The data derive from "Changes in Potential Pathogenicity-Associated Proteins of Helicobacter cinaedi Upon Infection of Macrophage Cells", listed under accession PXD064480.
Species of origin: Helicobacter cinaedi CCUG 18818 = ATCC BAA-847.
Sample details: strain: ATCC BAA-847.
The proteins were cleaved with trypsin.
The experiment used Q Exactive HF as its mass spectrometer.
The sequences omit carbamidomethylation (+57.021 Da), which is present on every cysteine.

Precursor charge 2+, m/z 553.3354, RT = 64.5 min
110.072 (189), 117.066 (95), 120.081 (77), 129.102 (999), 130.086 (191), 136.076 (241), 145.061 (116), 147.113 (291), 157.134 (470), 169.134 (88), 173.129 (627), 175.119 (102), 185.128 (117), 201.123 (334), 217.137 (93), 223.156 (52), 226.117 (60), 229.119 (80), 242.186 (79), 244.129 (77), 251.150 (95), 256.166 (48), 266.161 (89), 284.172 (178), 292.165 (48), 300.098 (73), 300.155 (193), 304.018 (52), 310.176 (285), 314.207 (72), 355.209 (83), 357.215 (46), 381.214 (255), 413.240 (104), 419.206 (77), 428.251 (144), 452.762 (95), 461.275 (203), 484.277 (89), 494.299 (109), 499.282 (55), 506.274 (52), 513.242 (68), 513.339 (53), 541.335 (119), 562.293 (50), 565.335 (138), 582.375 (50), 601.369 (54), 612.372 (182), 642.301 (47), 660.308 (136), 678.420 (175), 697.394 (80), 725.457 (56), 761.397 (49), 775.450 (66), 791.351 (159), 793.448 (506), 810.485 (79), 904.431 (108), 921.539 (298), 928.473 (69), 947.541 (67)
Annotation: 129.102 y1-H2O | 130.086 y1-NH3 | 136.076 imm(Y) | 147.113 y1 | 157.134 a2 | 185.128 b2 | 201.123 internal DL-CO | 229.119 internal DL | 242.186 internal LK | 244.129 internal KD | 256.166 internal AIA | 292.165 y2-H2O | 300.155 internal DLA | 310.176 y2 | 357.215 internal LKD | 381.214 y3 | 413.240 internal DLAI | 428.251 b4 | 452.762 y8-NH3^2+ | 461.275 y8^2+ | 494.299 y4 | 513.339 a5 | 541.335 b5 | 565.335 y5 | 612.372 b6 | 678.420 y6 | 725.457 b7 | 793.448 y7 | 921.539 y8
ID: ALKDLAIAYK (prob. 0.99)
PTMs: none | Calculated monoisotopic mass: 1104.6543 Da | Error: +1.8 ppm | Intensity explained: 63% | Species: Helicobacter cinaedi